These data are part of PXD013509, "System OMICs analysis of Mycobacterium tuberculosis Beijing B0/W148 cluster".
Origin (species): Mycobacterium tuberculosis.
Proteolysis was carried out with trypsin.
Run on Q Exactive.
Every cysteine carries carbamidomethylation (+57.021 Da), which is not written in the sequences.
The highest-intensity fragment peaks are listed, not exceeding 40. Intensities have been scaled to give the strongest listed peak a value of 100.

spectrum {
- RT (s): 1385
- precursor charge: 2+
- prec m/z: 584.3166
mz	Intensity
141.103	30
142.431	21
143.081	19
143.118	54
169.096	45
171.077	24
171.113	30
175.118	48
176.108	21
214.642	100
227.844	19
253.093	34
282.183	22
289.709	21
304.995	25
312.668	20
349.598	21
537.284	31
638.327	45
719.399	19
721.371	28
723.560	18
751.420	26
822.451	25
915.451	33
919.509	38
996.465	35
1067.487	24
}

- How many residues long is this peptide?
  11 amino acid residues.

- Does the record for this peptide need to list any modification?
  None to report.

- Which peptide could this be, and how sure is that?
  FTPALTGPHAR - near certain

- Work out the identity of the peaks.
  175.118 -> y1 | 638.327 -> y6 | 919.509 -> y9 | 537.284 -> y5 | 751.420 -> y7 | 822.451 -> y8

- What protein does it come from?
  Copper-sensing transcriptional repressor CsoR (csoR, P9WP49), residues 88 to 98.